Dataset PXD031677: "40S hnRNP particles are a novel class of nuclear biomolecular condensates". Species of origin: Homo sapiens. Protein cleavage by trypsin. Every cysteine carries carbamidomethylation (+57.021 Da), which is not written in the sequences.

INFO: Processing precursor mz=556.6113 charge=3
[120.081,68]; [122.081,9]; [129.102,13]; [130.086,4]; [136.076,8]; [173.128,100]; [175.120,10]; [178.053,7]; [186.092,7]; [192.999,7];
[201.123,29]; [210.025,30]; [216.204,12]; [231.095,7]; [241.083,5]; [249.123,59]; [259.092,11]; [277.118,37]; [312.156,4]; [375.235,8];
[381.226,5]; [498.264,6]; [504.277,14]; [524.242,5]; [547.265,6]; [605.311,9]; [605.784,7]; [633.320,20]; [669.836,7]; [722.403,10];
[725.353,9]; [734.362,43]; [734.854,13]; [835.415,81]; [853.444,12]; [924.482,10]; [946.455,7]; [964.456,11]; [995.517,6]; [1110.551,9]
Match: TVEEVDAAMNARPHK
Posterior probability: 0.99
Chemical formula: C69H114N22O24S; Intensity explained: 39%; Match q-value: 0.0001; Precursor neutral mass: 1666.812 Da; Order not fixed by the main ion series: T1-V2, N10-R12, P13-K15
Annotation:
[120.081,68] (none); [122.081,9] (none); [129.102,13] (y1-H2O); [130.086,4] (y1-NH3); [136.076,8] (none); [173.128,100] (a2); [175.120,10] (none); [178.053,7] (none); [186.092,7] (none); [192.999,7] (none);
[201.123,29] (b2); [210.025,30] (none); [216.204,12] (none); [231.095,7] (none); [241.083,5] (none); [249.123,59] (none); [259.092,11] (none); [277.118,37] (none); [312.156,4] (b3-H2O); [375.235,8] (none);
[381.226,5] (y3); [498.264,6] (y9^2+); [504.277,14] (none); [524.242,5] (none); [547.265,6] (y10-NH3^2+); [605.311,9] (y11^2+); [605.784,7] (none); [633.320,20] (none); [669.836,7] (y12^2+); [722.403,10] (y6);
[725.353,9] (y13-H2O^2+); [734.362,43] (y13^2+); [734.854,13] (none); [835.415,81] (none); [853.444,12] (y7); [924.482,10] (y8); [946.455,7] (none); [964.456,11] (none); [995.517,6] (y9); [1110.551,9] (y10)